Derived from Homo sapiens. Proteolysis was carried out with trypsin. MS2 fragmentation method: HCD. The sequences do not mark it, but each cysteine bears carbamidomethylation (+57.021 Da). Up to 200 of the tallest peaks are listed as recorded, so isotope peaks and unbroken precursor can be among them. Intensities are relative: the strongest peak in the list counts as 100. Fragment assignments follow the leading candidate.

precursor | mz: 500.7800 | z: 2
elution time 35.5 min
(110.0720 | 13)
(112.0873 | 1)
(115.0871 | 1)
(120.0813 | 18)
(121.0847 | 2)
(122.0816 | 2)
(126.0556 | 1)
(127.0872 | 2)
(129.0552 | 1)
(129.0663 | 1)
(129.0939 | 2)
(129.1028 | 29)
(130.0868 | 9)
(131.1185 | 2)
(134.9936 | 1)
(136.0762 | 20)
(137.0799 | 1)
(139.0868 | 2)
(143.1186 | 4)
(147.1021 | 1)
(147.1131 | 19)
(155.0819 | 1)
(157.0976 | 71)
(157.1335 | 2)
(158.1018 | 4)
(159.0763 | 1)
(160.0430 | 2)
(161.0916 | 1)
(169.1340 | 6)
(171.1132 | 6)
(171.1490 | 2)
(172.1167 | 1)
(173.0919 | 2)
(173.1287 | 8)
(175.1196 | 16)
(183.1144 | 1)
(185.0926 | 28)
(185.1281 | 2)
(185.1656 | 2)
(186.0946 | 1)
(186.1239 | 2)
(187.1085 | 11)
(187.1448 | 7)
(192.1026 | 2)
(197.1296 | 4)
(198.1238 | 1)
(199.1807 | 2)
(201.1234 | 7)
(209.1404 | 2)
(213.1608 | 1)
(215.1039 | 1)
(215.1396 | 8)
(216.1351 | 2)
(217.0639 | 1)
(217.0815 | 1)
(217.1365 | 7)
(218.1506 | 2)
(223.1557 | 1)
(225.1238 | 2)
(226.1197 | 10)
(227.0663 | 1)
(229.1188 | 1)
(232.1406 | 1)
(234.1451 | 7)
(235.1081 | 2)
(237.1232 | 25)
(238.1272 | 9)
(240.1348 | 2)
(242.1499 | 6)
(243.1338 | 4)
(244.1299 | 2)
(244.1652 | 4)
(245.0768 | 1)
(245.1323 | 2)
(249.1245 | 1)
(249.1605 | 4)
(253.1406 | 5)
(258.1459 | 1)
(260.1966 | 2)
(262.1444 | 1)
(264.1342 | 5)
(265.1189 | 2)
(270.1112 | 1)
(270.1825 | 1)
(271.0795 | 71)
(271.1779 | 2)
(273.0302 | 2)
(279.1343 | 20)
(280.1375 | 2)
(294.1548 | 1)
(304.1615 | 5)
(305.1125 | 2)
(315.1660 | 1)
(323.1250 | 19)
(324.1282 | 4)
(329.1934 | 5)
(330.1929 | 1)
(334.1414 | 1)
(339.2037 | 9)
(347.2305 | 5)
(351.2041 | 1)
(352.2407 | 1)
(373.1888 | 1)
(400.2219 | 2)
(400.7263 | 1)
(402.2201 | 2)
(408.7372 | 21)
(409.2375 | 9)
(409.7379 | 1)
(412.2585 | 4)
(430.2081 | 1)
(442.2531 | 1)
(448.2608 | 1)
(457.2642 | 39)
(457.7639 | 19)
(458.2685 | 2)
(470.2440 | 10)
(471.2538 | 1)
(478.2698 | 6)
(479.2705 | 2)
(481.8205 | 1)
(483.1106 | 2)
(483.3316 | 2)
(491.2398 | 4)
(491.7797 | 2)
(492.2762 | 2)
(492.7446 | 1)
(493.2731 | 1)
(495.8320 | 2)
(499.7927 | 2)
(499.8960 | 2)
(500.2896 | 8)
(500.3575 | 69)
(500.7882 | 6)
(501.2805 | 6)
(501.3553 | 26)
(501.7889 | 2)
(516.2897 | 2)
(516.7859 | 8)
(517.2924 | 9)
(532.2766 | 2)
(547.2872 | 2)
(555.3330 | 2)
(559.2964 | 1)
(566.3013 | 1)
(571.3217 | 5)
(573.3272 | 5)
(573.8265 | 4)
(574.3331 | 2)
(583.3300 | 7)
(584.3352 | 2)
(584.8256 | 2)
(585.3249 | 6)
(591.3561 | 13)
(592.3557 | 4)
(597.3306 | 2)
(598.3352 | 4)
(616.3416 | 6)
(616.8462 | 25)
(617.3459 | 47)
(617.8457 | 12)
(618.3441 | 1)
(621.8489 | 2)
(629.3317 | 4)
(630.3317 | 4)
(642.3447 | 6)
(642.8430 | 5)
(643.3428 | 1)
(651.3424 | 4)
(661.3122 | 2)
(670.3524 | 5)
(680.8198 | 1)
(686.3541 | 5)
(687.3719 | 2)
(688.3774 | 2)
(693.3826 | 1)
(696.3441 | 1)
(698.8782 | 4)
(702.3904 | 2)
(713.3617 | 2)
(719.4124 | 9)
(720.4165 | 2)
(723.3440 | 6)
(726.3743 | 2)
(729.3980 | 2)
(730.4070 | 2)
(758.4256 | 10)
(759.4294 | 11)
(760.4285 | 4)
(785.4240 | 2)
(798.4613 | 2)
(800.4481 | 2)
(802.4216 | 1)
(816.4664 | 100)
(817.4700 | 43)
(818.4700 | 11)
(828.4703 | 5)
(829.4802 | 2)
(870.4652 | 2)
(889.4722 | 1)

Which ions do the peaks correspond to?
129.10 y1-H2O, 130.09 y1-NH3, 147.11 y1, 157.10 a2, 158.10 a2 M+1, 185.09 b2, 186.09 b2 M+1, 216.14 y2-H2O, 234.15 y2, 264.13 b3-H2O, 339.20 int. PQL, 347.23 y3, 351.20 y6-H2O²⁺, 373.19 int. QLM, 400.22 y7-NH3²⁺, 400.73 y7-NH3²⁺ M+1, 408.74 y7²⁺, 409.24 y7²⁺ M+1, 409.74 y7²⁺ M+2, 448.26 y8-H2O²⁺, 457.26 y8²⁺, 457.76 y8²⁺ M+1, 458.27 y8²⁺ M+2, 470.24 int. PQLM, 478.27 y4, 479.27 y4 M+1, 491.78 parent-H2O²⁺, 583.33 int. PQLML, 584.34 int. PQLML M+1, 591.36 y5, 592.36 y5 M+1, 702.39 y6-NH3, 719.41 y6, 720.42 y6 M+1, 798.46 y7-H2O, 816.47 y7, 817.47 y7 M+1, 818.47 y7 M+2

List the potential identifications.
SPPQLMLSK
P(correct): 0.90
Other candidates: SPPQLMISK (0.05)
I/L variants: identical fragment masses.

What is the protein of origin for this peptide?
Folliculin-interacting protein 1 (FNIP1, Q8TF40), residues 153 to 161 (not unique: other genes encoding it, 1).

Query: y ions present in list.
y1, y2, y3, y4, y5, y6, y7 and y8.

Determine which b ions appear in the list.
b2.

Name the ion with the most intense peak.
The ion y7 accounts for m/z 816.4664: the last 7 residues (PQLMLSK), charge 1+.